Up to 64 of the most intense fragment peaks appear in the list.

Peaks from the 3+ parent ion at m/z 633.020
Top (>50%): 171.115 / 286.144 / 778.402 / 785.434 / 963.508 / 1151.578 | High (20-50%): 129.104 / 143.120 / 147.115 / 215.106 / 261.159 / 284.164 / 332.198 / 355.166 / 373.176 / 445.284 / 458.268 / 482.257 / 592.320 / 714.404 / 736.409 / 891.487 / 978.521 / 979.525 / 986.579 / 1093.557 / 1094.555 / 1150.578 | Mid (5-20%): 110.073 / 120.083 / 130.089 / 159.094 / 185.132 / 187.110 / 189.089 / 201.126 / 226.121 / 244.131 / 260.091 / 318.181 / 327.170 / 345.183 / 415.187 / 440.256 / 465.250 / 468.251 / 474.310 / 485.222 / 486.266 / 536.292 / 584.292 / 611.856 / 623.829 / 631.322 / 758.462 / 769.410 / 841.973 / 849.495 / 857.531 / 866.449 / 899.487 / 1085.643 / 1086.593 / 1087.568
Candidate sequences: {"VDIPSYHVEVGQVISVR": "99%"}
Modified residues: none | Molecular formula: C85H137N23O26 | Share of listed intensity explained: 16% | Bonds covered: 9 of 16 | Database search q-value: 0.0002 | From protein: Small ribosomal subunit protein uS4 (rpsD, A0AAW9JZZ5) | Organism: Carnobacterium maltaromaticum | Order taken from the database: P4-Y6, G11-V13, I14-R17
Peaks accounted for: 110.073: Imm-H | 187.110: a2 | 215.106: b2 | 474.310: y4 | 611.856: y11 2+ | 758.462: y7 | 785.434: y14 2+ | 841.973: y15 2+ | 857.531: y8 | 899.487: y16 2+ | 986.579: y9 | 1085.643: y10
Likely interfering peptide: IGDELSIAFGNK [z=2] - 147.115: y1 | 171.115: b2 | 261.159: y2 | 286.144: b3 | 318.181: y3 | 415.187: b4 | 465.250: y4 | 536.292: y5 | 736.409: y7 | 849.495: y8

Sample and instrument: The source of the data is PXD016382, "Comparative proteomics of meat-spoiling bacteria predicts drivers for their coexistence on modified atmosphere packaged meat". Experimental condition: material: bacterial cells; medium: meat simulation medium; time: exponential growth phase. Proteins were cut into peptides with trypsin. The mass spectrometer used was Q Exactive HF-X, with HCD as the fragmentation method.